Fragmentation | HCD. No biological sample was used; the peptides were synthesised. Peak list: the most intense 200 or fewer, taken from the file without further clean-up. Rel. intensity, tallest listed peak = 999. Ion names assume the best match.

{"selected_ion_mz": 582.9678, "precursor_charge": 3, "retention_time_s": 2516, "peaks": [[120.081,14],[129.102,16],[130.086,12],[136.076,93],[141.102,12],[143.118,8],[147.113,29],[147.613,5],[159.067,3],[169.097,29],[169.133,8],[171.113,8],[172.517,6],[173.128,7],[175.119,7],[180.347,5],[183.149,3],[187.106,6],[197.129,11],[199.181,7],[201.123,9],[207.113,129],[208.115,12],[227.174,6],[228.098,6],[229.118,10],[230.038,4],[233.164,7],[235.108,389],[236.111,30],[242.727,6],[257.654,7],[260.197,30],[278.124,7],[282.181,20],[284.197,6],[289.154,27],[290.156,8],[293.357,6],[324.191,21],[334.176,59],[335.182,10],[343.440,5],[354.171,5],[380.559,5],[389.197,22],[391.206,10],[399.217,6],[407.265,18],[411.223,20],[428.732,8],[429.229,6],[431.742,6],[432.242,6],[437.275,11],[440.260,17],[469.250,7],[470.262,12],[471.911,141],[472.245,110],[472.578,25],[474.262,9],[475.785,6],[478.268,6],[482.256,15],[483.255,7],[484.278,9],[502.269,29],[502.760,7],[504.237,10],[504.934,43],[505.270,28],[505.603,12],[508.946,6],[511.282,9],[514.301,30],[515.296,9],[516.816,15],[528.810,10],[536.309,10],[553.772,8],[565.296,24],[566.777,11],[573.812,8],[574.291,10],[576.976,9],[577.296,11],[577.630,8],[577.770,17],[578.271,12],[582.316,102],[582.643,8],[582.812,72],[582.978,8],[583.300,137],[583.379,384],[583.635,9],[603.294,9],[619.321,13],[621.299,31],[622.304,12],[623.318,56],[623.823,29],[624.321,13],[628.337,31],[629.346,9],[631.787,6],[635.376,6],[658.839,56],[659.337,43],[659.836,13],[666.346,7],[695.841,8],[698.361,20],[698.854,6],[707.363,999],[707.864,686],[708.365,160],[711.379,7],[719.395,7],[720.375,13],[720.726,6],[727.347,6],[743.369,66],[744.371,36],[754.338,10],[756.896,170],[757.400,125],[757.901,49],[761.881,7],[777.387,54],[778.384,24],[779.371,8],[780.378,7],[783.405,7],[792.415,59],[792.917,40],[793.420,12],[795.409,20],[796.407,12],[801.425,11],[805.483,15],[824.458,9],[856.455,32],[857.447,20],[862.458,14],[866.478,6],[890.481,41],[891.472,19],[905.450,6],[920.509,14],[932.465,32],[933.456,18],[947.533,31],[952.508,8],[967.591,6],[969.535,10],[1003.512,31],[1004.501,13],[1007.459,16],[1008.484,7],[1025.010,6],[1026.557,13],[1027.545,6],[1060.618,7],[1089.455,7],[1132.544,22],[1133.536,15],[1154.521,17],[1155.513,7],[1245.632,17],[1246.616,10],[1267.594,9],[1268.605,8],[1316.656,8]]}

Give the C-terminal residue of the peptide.
That is lysine (K).

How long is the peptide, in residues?
15 residues.

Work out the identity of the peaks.
- y1 +K, 147.113
- y2 +L, 260.197
- y3 +F, 407.265
- y4 +E, 536.309
- y5 +V, 635.376
- y6 +C(cam), 795.409
- y7 +H, 932.465
- y8 +A, 1003.512
- y9 +E, 1132.544
- y9 2+, 566.777
- y10 +L, 1245.632
- y10 2+, 623.318
- y11 +A, 1316.656
- y11 2+, 658.839
- y12 2+ +P, 707.363
- y12 3+, 471.911
- y13 2+ +V, 756.896
- y13 3+, 504.934
- y14 2+ +A, 792.415
- b2 +YA, 235.108
- b3 +V, 334.176
- b5 +PA, 502.269
- y1-H2O, 129.102
- y1-NH3, 130.086
- y6-H2O 2+, 389.197
- y12-H2O 2+, 698.361
- y12-NH3 2+, 698.854
- y14-H2O 2+, 783.405
- a2, 207.113
- p-NH3 3+, 577.296
- int(PA-CO), 141.102
- int(AV-CO), 143.118
- int(PA), 169.097
- int(VP-CO), 169.133
- int(AV), 171.113
- int(VP), 197.129
- int(VE-CO), 201.123
- int(VE), 229.118
- int(PAL), 282.181
- int(PALE), 411.223
- int(PALEAH), 619.321
- imm(F), 120.081
- imm(Y), 136.076
- a2 isotope, 208.115
- b2 isotope, 236.111
- b3 isotope, 335.182
- y12 3+ isotope, 472.245
- y12 3+ 2nd isotope, 472.578
- y13 3+ isotope, 505.270
- y13 3+ 2nd isotope, 505.603
- p-NH3 3+ isotope, 577.630
- y10 2+ isotope, 623.823
- y10 2+ 2nd isotope, 624.321
- y11 2+ isotope, 659.337
- y11 2+ 2nd isotope, 659.836
- y12 2+ isotope, 707.864
- y12 2+ 2nd isotope, 708.365
- y13 2+ isotope, 757.400
- y13 2+ 2nd isotope, 757.901
- y14 2+ isotope, 792.917
- y14 2+ 2nd isotope, 793.420
- y6 isotope, 796.407

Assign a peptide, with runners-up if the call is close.
YAVPALEAHC(cam)VEFLK, firm, 99%